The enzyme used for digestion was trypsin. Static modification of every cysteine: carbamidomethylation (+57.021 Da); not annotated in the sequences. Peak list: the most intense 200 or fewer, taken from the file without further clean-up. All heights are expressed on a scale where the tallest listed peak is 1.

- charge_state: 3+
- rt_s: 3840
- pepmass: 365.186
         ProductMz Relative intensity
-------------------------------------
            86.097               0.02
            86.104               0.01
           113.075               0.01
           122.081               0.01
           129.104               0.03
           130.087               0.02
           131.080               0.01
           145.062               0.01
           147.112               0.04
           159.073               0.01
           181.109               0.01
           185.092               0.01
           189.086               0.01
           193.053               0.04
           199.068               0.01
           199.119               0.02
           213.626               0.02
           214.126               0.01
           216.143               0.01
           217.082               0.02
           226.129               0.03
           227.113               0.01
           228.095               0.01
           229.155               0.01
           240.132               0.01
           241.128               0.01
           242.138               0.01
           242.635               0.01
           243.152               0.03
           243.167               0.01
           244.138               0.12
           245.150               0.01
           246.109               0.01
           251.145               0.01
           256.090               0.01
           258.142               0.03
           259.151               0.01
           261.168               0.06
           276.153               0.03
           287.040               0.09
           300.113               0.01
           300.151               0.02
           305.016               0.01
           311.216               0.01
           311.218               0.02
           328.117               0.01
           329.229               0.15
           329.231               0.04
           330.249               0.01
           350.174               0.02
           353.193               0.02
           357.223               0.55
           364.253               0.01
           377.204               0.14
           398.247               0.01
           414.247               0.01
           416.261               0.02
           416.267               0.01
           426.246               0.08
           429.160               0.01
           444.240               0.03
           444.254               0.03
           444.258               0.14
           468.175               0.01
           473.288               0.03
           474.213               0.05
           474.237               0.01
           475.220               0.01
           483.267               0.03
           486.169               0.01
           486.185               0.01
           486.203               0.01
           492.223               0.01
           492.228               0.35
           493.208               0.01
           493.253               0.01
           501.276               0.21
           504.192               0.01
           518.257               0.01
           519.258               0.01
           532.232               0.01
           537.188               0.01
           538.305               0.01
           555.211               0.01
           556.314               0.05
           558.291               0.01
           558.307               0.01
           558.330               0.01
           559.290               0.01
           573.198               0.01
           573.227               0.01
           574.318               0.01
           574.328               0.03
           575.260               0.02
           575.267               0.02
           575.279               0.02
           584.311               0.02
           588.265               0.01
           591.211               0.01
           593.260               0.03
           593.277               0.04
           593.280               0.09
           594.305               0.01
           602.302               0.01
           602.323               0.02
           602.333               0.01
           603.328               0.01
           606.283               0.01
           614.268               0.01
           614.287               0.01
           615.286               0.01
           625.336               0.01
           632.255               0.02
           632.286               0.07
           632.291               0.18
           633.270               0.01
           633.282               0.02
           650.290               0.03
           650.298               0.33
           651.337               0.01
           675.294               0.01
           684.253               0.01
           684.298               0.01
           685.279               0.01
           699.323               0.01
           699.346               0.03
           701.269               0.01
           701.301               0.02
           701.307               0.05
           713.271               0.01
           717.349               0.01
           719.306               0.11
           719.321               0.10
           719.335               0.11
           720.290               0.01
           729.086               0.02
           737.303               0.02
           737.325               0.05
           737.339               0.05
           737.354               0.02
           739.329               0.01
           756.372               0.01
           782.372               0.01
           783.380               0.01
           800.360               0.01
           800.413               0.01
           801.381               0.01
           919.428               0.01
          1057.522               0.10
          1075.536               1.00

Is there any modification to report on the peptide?
Negative.

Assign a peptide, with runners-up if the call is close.
RSISGTDTEK
Confidence: 99%

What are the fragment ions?
357.223 [b3], 492.228 [y4], 650.298 [y6], 501.276 [b5], 632.291 [y6-H2O], 329.229 [a3], 444.258 [b4], 377.204 [y3], 244.138 [b2], 719.321 [y7-H2O], 426.246 [b4-H2O], 474.213 [y4-H2O], 737.325 [y7], 593.277 [y5], 147.112 [y1], 699.346 [b7-H2O], 574.328 [a6], 226.129 [b2-H2O], 483.267 [b5-H2O], 258.142 [y2-H2O], 276.153 [y2], 416.261 [a4], 217.082 [TD internal], 602.323 [b6], 213.626 [b4-H2O 2+], 350.174 [b7-H2O 2+], 575.267 [y5-H2O], 584.311 [b6-H2O], 86.097 [imm(L/I)], 130.087 [y1-NH3], 199.068 [TD-H2O internal], 242.138 [b5-H2O 2+], 251.145 [b5 2+], 475.220 [y4-H2O 13C], 227.113 [b2-NH3], 717.349 [b7], 214.126 [b4-H2O 2+ 13C], 603.328 [b6 13C], 246.109 [SGT internal], 145.062 [SG internal], 216.143 [a2], 801.381 [b8-NH3], 228.095 [SGT-H2O internal], 189.086 [TD-CO internal], 633.270 [y6-NH3], 919.428 [y9-H2O]